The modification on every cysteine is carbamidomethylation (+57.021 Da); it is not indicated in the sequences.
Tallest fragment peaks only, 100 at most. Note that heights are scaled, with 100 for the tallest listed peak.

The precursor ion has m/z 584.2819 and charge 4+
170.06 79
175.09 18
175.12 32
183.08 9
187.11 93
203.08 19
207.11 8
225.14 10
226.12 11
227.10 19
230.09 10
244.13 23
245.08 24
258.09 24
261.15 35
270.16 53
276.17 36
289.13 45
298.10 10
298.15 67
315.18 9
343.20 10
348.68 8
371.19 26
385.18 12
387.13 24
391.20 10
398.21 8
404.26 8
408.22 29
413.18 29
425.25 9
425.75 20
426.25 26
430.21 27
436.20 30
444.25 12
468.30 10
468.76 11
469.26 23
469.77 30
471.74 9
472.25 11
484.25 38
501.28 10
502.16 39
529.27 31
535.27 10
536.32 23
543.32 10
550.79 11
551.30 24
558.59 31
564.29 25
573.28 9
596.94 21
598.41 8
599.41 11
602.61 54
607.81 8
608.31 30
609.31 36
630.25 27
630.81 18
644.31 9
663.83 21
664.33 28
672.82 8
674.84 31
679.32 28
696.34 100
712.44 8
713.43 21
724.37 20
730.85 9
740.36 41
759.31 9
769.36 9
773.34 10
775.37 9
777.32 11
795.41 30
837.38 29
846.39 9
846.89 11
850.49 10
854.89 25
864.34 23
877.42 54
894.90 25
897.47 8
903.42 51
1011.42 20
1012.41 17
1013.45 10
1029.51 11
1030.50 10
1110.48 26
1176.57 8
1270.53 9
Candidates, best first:
1. WKDVPCEDKFSFVCKFKN - 0.99
Modifications: only the fixed ones
Calculated mass: 2333.0973 Da
Mass error: +0.5 ppm
Share of listed intensity explained: 37%
Protein: Lithostathine-1-alpha (REG1A, P05451)
Residues: 149-166
Protein's organism: Homo sapiens
Neutral mass: 2333.098 Da
Order taken from the database: W1-K2, C6-K9, K17-N18
Identified fragments: 261.15 (y_2+), 408.22 (y_3+), 536.32 (y_4+), 696.34 (y_5+), 348.68 (y_5++), 795.41 (y_6+), 398.21 (y_6++), 471.74 (y_7++), 1029.51 (y_8+), 1176.57 (y_9+), 854.89 (y_13++), 903.42 (y_14++), 602.61 (y_14+++), 315.18 (b_2+), 430.21 (b_3+), 529.27 (b_4+), 244.13 (y_2-NH3+), 391.20 (y_3-NH3+), 679.32 (y_5-NH3+), 894.90 (y_14-NH3++), 298.15 (b_2-NH3+), 413.18 (b_3-NH3+), 1012.41 (b_8-H2O+), 501.28 (a_4+), 387.13 (PCE internal), 404.26 (KFK internal), 436.20 (CKF internal), 502.16 (PCED internal), 535.27 (FVCK internal), 564.29 (CKFK internal), 630.25 (PCEDK internal), 777.32 (PCEDKF internal)

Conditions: The sample was obtained from Homo sapiens. Experimental condition: material: urine; method: MStern blot, Q Exactive, 75 min gradient, DDA. Fragment ions were generated by HCD.